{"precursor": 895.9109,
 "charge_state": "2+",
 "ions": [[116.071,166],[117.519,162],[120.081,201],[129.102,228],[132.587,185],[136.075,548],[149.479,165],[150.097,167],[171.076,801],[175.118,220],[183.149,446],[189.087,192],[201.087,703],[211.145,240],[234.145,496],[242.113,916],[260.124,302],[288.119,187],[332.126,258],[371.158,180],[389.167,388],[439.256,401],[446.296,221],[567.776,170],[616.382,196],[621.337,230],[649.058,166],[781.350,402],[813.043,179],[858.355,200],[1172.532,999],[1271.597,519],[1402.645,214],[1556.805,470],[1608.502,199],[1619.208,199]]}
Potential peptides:
#1 TSAEMVDW(+3.99)YEELVSK - 85%
Theoretical neutral mass: 1789.8080 Da; Error: -0.4 ppm; Explained intensity: 60%; Bonds covered: 7 of 14; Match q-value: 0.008; Source protein: Enolase (eno, P37869); Position in protein: 266-280; Protein's organism: Bacillus subtilis; Measured neutral mass: 1789.807 Da; Order not shown by the fragments: T1-S2, D7-E11, L12-V13, S14-K15
Annotated peaks: 234.15 = y2 | 446.30 = y4 | 1172.53 = y9 | 1271.60 = y10 | 1402.65 = y11 | 189.09 = b2 | 260.12 = b3 | 389.17 = b4 | 129.10 = y1-H2O | 171.08 = b2-H2O | 242.11 = b3-H2O | 371.16 = b4-H2O | 201.09 = internal AE | 288.12 = internal SAE | 332.13 = internal AEM | 136.08 = immonium Y

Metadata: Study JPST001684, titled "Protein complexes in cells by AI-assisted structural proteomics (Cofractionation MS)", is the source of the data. In terms of species, the sample is from Bacillus subtilis subsp. subtilis str. 168. Sample details: strain: 168. Digested with trypsin. Data acquired on Q Exactive.